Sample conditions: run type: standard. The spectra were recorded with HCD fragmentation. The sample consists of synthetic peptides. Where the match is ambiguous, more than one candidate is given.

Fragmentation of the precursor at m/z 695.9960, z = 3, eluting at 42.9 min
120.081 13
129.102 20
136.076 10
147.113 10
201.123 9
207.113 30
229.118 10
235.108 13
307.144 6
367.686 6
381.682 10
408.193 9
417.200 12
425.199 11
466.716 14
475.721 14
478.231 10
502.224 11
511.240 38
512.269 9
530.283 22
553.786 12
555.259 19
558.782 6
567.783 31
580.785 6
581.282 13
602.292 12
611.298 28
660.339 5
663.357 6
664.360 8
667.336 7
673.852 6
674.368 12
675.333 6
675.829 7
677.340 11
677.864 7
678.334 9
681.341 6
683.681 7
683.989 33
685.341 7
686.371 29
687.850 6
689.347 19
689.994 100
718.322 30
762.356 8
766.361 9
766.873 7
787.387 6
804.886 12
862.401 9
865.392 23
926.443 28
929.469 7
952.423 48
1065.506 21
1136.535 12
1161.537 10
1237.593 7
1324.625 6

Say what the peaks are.
- 147.113: y1
- 307.144: y2
- 408.193: y3
- 555.259: y4
- 718.322: y5
- 865.392: y6
- 952.423: y7
- 1065.506: y8
- 1136.535: y9
- 1237.593: y10
- 1324.625: y11
- 804.886: y13^2
- 862.401: y14^2
- 926.443: y15^2
- 235.108: b2
- 478.231: b4
- 762.356: b6
- 381.682: b6^2
- 425.199: b7^2
- 475.721: b8^2
- 511.240: b9^2
- 567.783: b10^2
- 611.298: b11^2
- 766.361: b13^2
- 129.102: y1-18
- 466.716: b8-18^2
- 558.782: b10-18^2
- 602.292: b11-18^2
- 675.829: b12-18^2
- 207.113: a2
- 689.994: parent-18^3
- 201.123: LS internal
- 120.081: imm(F)
- 136.076: imm(Y)

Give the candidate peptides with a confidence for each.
{"SFKDFHSTALSFYFTC(cam)K": "99%"}

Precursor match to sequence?
The m/z should be 695.9961 in theory, so the error is -0.2 ppm.

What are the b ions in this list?
b2, b4, b6, b7, b8, b9, b10, b11 and b13.

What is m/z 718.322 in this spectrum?
mz=718.322; ion=y5; description=the last 5 residues (YFTCK), charge 1+